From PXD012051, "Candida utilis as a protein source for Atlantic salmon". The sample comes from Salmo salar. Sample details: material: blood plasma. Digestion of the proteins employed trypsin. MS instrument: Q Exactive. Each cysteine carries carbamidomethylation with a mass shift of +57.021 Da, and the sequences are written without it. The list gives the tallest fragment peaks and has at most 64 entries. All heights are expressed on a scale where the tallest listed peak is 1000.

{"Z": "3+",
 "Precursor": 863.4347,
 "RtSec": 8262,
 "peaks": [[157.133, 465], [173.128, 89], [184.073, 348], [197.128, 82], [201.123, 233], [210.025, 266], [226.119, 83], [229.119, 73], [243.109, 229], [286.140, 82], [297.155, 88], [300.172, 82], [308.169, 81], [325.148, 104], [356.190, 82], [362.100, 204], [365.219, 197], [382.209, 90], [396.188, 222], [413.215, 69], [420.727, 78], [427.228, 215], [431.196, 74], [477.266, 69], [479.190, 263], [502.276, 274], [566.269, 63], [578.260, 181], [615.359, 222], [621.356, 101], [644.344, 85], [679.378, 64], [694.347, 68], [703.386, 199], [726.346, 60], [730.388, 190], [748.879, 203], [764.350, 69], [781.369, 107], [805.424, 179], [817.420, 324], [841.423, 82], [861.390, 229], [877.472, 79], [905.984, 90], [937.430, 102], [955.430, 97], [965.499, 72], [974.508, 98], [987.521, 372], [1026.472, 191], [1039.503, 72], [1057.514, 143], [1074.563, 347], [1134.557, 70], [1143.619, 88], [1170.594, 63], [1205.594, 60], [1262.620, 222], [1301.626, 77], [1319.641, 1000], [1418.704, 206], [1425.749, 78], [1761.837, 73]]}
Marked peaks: 157.13 [a2], 173.13 [int(LS-CO)], 201.12 [int(LS)], 229.12 [int(DL)], 243.11 [int(GNA)], 356.19 [b4], 362.10 [int(MDD)], 365.22 [y3], 427.23 [b5], 502.28 [y4], 615.36 [y5], 679.38 [b8-NH3], 730.39 [y6], 817.42 [y7], 987.52 [y9], 1074.56 [y10], 1170.59 [b12], 1205.59 [y11], 1262.62 [y12], 1301.63 [y13-H2O], 1319.64 [y13], 1418.70 [y14], 1761.84 [y17]
Candidates:
* AIGNAVGLMDDLVGGMSGLSDLHAFK (99%)
Matched intensity: 52%
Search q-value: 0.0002
Protein: Hemoglobin subunit alpha (hba, P11251)
Protein positions: 67-92
Taxon: Salmo salar
Cleavage: one end was not made by the enzyme
Residues the ladder does not order: A1-N4, V6-M9, D10-L12, G18-L19, A24-K26